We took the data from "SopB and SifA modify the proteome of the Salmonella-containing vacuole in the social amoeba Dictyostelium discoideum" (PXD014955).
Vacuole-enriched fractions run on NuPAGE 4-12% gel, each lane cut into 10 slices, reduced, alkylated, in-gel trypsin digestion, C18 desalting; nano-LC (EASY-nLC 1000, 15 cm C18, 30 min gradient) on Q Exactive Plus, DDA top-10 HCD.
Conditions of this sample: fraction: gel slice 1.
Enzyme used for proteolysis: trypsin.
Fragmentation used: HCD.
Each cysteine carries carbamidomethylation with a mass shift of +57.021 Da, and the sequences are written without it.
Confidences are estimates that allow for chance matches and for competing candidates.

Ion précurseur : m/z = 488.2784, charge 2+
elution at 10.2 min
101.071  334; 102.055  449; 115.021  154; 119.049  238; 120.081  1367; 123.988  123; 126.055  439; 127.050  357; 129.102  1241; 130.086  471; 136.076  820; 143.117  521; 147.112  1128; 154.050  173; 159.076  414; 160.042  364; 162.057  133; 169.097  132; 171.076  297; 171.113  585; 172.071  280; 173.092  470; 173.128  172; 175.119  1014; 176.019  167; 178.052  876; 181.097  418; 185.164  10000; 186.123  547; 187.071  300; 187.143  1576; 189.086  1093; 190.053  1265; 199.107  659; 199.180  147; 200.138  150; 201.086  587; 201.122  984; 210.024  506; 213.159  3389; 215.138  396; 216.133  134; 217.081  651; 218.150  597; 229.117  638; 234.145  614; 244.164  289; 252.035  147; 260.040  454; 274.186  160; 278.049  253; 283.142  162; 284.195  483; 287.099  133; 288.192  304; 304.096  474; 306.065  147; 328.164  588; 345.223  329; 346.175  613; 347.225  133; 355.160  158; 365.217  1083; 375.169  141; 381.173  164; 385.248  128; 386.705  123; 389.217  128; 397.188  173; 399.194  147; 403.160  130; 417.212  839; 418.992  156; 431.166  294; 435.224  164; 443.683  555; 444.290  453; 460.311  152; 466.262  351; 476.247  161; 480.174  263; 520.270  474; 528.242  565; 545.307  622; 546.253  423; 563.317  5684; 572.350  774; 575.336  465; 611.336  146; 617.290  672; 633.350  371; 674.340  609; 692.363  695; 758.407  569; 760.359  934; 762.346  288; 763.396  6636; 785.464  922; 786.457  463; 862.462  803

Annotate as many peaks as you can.
147.112 y1; 218.150 y2; 365.217 y3; 466.262 y4; 563.317 y5; 692.363 y6; 763.396 y7; 862.462 y8; 213.159 b2; 284.195 b3; 611.336 b6; 758.407 b7; 129.102 y1-H2O; 130.086 y1-NH3; 200.138 y2-H2O; 201.122 y2-NH3; 545.307 y5-H2O; 185.164 a2; 143.117 int(VA-CO); 171.113 int(VA); 173.092 int(AE-CO); 181.097 int(PT-H2O); 199.107 int(PT); 201.086 int(AE); 328.164 int(PTF-H2O); 346.175 int(PTF); 417.212 int(PTFA); 102.055 immonium E; 120.081 immonium F

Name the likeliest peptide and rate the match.
LVAEPTFAK (high)

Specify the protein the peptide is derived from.
Mitochondrial substrate carrier family protein N (mcfN, Q54BF6, Dictyostelium discoideum), residues 134 to 142.

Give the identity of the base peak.
The annotation at m/z 185.164 is a2, which stands for the first 2 residues (LV), charge 1+, minus CO.

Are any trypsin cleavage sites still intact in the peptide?
None present.